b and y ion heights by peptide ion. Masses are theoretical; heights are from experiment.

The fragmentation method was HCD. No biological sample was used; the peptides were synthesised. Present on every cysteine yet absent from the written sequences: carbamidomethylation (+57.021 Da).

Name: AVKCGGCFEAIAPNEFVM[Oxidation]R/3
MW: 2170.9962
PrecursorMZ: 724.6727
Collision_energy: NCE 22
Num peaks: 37
171.1128 39 b2
175.1190 16 y1
299.2078 11 b3
322.1544 22 y2
406.1920 5 y6 2+
421.2228 25 y3
440.6938 12 b8 2+
454.7184 774 y7 2+
459.2384 7 b4
490.2369 346 y8 2+
505.2151 113 b9 2+
516.2599 7 b5
540.7337 372 b10 2+
546.7789 24 y9 2+
568.2912 44 y4
573.2814 8 b6
582.2975 17 y10 2+
597.2758 243 b11 2+
632.7943 172 b12 2+
681.3207 17 b13 2+
697.3338 37 y5
720.3530 12 y12 2+
733.3120 21 b7
802.8634 11 b15 2+
811.3767 51 y6
880.3804 20 b8
908.4294 999 y7
937.4052 6 y16 2+
979.4666 351 y8
1001.4526 20 y17 2+
1009.4230 34 b9
1080.4601 158 b10
1092.5507 65 y9
1163.5878 35 y10
1193.5442 94 b11
1264.5813 129 b12
1292.6304 7 y11

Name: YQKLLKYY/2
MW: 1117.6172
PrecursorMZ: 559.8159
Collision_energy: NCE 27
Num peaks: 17
182.0812 237 y1
292.1292 732 b2
345.1445 537 y2
387.7473 63 b6 2+
414.2549 118 y6 2+
420.2242 98 b3
469.2789 734 b7 2+
473.2395 271 y3
478.2842 229 y7 2+
533.3082 288 b4
586.3235 190 y4
646.3923 385 b5
699.4076 270 y5
774.4872 223 b6
827.5026 999 y6
937.5505 147 b7
955.5612 105 y7

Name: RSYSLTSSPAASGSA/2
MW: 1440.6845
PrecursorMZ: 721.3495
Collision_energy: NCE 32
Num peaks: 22
177.0870 428 y2
234.1084 136 y3
321.1405 134 y4
392.1776 121 y5
407.2037 52 b3
441.7194 44 b8 2+
463.2147 20 y6
490.2458 137 b9 2+
494.2358 70 b4
525.7643 249 b10 2+
560.2675 384 y7
561.2829 167 b11 2+
604.7990 28 b12 2+
607.3198 272 b5
647.2995 55 y8
708.3675 269 b6
795.3995 253 b7
882.4316 999 b8
1050.5215 536 b10
1121.5586 569 b11
1208.5906 191 b12
1265.6121 155 b13

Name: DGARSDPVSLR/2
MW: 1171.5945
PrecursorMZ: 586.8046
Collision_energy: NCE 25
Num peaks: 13
175.1190 39 y1
244.0928 5 b3
375.2350 7 y3
400.1939 14 b4
487.2259 36 b5
529.2911 999 y10 2+
571.3562 543 y5
602.2529 497 b6
686.3832 5 y6
773.4152 21 y7
798.3741 12 b8
885.4061 9 b9
998.4902 28 b10

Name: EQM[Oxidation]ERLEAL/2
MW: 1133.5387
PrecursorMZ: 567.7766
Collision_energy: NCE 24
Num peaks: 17
132.1019 640 y1
203.1390 999 y2
258.1085 177 b2
332.1816 90 y3
402.1895 29 b6 2+
439.2260 126 y7 2+
445.2657 61 y4
466.7108 259 b7 2+
502.2293 523 b8 2+
503.2553 50 y8 2+
601.3668 145 y5
690.2875 58 b5
730.4094 241 y6
803.3716 134 b6
877.4448 570 y7
932.4142 429 b7
1003.4513 167 b8

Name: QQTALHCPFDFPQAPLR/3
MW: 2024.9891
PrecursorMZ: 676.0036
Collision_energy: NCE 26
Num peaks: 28
175.1190 32 y1
257.1244 52 b2
341.2057 744 y6 2+
385.2558 106 y3
414.7400 105 y7 2+
420.1951 52 b7 2+
456.2929 144 y4
584.3515 202 y5
594.3140 223 y10 2+
599.7691 90 b10 2+
673.3033 28 b11 2+
674.3293 163 y11 2+
679.3522 36 b6
681.4042 999 y6
742.8588 62 y12 2+
799.4008 64 y13 2+
821.3776 67 b14 2+
828.4727 258 y7
834.9194 79 y14 2+
839.3829 52 b7
885.4432 295 y15 2+
943.4996 224 y8
949.4725 19 y16 2+
1090.5680 58 y9
1187.6207 271 y10
1198.5310 37 b10
1345.5994 45 b11
1347.6514 32 y11

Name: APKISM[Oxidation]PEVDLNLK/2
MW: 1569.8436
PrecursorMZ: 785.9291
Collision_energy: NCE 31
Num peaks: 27
147.1128 294 y1
169.0972 237 b2
260.1969 206 y2
297.1921 521 b3
374.2398 288 y3
410.2762 785 b4
487.3239 346 y4
497.3082 191 b5
542.7708 51 b10 2+
599.3128 40 b11 2+
602.3508 141 y5
644.3436 360 b6
656.3343 54 b12 2+
701.4192 36 y6
701.8842 339 y12 2+
741.3964 45 b7
750.4105 390 y13 2+
830.4618 44 y7
927.5146 999 y8
969.5074 44 b9
1074.5499 166 y9
1084.5343 208 b10
1161.5820 634 y10
1197.6184 58 b11
1274.6660 286 y11
1311.6613 118 b12
1402.7610 113 y12

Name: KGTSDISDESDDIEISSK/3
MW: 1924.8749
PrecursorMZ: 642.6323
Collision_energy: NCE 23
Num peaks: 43
147.1128 56 y1
234.1448 164 y2
245.1188 13 b5 2+
287.1714 16 b3
301.6609 51 b6 2+
321.1768 622 y3
338.6974 104 y6 2+
345.1768 69 b7 2+
374.2034 17 b4
396.2109 51 y7 2+
402.6903 89 b8 2+
434.2609 400 y4
453.7244 130 y8 2+
467.2116 265 b9 2+
489.2303 197 b5
497.2404 264 y9 2+
510.7276 202 b10 2+
561.7617 59 y10 2+
563.3035 999 y5
568.2411 117 b11 2+
602.3144 586 b6
619.2751 47 y11 2+
625.7546 433 b12 2+
662.7912 47 y12 2+
676.3876 440 y6
682.2966 132 b13 2+
689.3464 384 b7
746.8179 271 b14 2+
791.4146 616 y7
803.3599 63 b15 2+
804.3734 637 b8
846.8760 27 b16 2+
906.4415 711 y8
933.4160 709 b9
993.4735 648 y9
1020.4480 139 b10
1122.5161 86 y10
1135.4750 69 b11
1237.5431 51 y11
1250.5020 397 b12
1324.5751 17 y12
1363.5859 18 b13
1492.6285 60 b14

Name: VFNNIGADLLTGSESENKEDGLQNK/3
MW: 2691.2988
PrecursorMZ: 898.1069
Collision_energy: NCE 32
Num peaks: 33
147.1128 61 y1
247.1441 418 b2
261.1557 306 y2
361.1870 234 b3
389.2143 121 y3
475.2299 356 b4
502.2984 41 y4
559.3198 457 y5
588.3140 246 b5
631.3046 28 y11 2+
674.3468 157 y6
739.3419 67 y13 2+
767.8526 210 y14 2+
803.3893 177 y7
818.3765 371 y15 2+
874.9185 230 y16 2+
931.4605 293 y17 2+
931.4843 293 y8
988.9740 171 y18 2+
1024.4926 154 y19 2+
1045.5272 184 y9
1053.0033 999 y20 2+
1109.5453 174 y21 2+
1166.5668 84 y22 2+
1174.5698 81 y10
1216.5824 18 b23 2+
1223.5883 84 y23 2+
1261.6019 185 y11
1390.6445 99 y12
1477.6765 89 y13
1534.6980 311 y14
1635.7456 308 y15
1748.8297 72 y16

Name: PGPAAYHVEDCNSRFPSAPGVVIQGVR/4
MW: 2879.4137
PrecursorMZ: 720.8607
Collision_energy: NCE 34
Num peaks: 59
155.0815 620 b2
175.1190 297 y1
230.1373 15 y4 2+
252.1343 72 b3
274.1874 30 y2
286.6794 54 y5 2+
323.1714 151 b4
331.2088 347 y3
336.2136 12 y6 2+
347.6690 231 b7 2+
394.2085 240 b5
397.2032 33 b8 2+
459.2674 723 y4
461.7245 26 b9 2+
462.7849 331 y9 2+
518.8967 19 b14 3+
519.2380 31 b10 2+
557.2719 250 b6
567.9194 29 b15 3+
572.3515 999 y5
600.2704 28 b16 3+
629.2811 28 b17 3+
652.9601 46 b18 3+
671.4199 806 y6
694.3307 189 b7
704.3182 39 b20 3+
737.3409 14 b21 3+
770.3638 16 b22 3+
770.4883 140 y7
775.3903 108 y21 3+
777.8413 56 b14 2+
785.4467 46 y15 2+
793.3992 73 b8
827.5098 421 y8
829.7448 39 y22 3+
842.4681 41 y16 2+
851.3755 64 b15 2+
853.4238 67 y23 3+
877.1028 28 y24 3+
909.4537 138 y25 3+
922.4834 245 y17 2+
924.5625 305 y9
928.4609 255 y26 3+
943.4180 115 b17 2+
978.9365 330 b18 2+
995.5997 30 y10
1037.4686 45 b10
1044.5182 397 y19 2+
1055.9736 283 b20 2+
1094.0524 250 y20 2+
1105.5078 118 b21 2+
1155.0420 55 b22 2+
1162.5819 190 y21 2+
1179.6844 77 y12
1244.1135 88 y22 2+
1279.6321 39 y23 2+
1315.1506 28 y24 2+
1326.7528 26 y13
1554.6754 20 b14

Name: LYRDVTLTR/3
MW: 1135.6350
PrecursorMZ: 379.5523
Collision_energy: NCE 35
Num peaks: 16
175.1190 530 y1
217.1315 55 b3 2+
274.6450 107 b4 2+
276.1666 289 y2
295.1870 30 y5 2+
389.2507 383 y3
430.7511 166 y7 2+
431.2451 56 b7 2+
433.2558 39 b3
490.2984 339 y4
512.2827 999 y8 2+
548.2827 284 b4
589.3668 62 y5
647.3511 89 b5
704.3937 157 y6
748.3988 59 b6